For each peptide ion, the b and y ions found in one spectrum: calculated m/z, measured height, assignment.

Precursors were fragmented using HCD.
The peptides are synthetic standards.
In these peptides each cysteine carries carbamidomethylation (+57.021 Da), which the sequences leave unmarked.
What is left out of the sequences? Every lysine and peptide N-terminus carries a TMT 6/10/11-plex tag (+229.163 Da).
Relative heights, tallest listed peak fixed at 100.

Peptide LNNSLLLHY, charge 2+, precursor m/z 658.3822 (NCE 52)
<peaks>
m=182.081 i=2 y1
m=319.140 i=15 y2
m=343.254 i=33 b1
m=457.297 i=49 b2
m=545.308 i=1 y4
m=571.340 i=79 b3
m=658.372 i=100 b4
m=771.456 i=25 b5
m=884.540 i=3 b6
</peaks>

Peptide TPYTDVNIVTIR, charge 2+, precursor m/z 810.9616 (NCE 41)
<peaks>
m=175.119 i=79 y1
m=288.203 i=17 y2
m=331.218 i=100 b1
m=389.251 i=18 y3
m=488.319 i=16 y4
m=591.334 i=16 b3
m=601.403 i=10 y5
m=692.382 i=9 b4
m=715.446 i=14 y6
m=807.409 i=72 b5
m=814.515 i=94 y7
m=906.477 i=18 b6
m=929.541 i=15 y8
m=1020.520 i=48 b7
m=1030.589 i=18 y9
m=1133.604 i=6 b8
m=1193.652 i=14 y10
m=1232.672 i=2 b9
m=1290.705 i=61 y11
</peaks>

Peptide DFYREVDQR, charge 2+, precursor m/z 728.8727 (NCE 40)
<peaks>
m=175.119 i=44 y1
m=303.178 i=100 y2
m=345.197 i=24 b1
m=406.219 i=4 b4^2
m=418.204 i=3 y3
m=492.266 i=14 b2
m=517.273 i=4 y4
m=556.778 i=12 y8^2
m=577.788 i=16 b7^2
m=641.817 i=4 b8^2
m=646.315 i=7 y5
m=655.329 i=9 b3
m=1154.568 i=14 b7
</peaks>

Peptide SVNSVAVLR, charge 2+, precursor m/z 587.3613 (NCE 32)
<peaks>
m=175.119 i=90 y1
m=288.203 i=7 y2
m=317.202 i=25 b1
m=387.271 i=4 y3
m=416.271 i=16 b2
m=458.309 i=5 y4
m=530.314 i=15 b3
m=557.377 i=5 y5
m=617.346 i=38 b4
m=644.409 i=9 y6
m=716.414 i=41 b5
m=758.452 i=24 y7
m=787.451 i=100 b6
m=857.520 i=21 y8
m=886.520 i=67 b7
m=999.604 i=29 b8
</peaks>

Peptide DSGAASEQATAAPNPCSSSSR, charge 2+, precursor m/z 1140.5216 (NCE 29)
<peaks>
m=175.119 i=7 y1
m=345.197 i=33 b1
m=349.183 i=5 y3
m=432.229 i=10 b2
m=436.215 i=4 y4
m=489.251 i=5 b3
m=523.247 i=8 y5
m=560.288 i=17 b4
m=631.325 i=28 b5
m=683.278 i=3 y6
m=718.357 i=12 b6
m=780.331 i=34 y7
m=847.399 i=31 b7
m=894.373 i=6 y8
m=975.458 i=23 b8
m=991.426 i=100 y9
m=1046.495 i=25 b9
m=1062.463 i=47 y10
m=1133.500 i=23 y11
m=1147.543 i=24 b10
m=1218.580 i=46 b11
m=1234.548 i=26 y12
m=1289.617 i=84 b12
m=1305.585 i=26 y13
m=1433.644 i=29 y14
m=1500.713 i=24 b14
m=1562.686 i=12 y15
m=1649.718 i=17 y16
m=1720.755 i=12 y17
m=1757.796 i=4 b16
m=1848.814 i=4 y19
m=1935.846 i=12 y20
</peaks>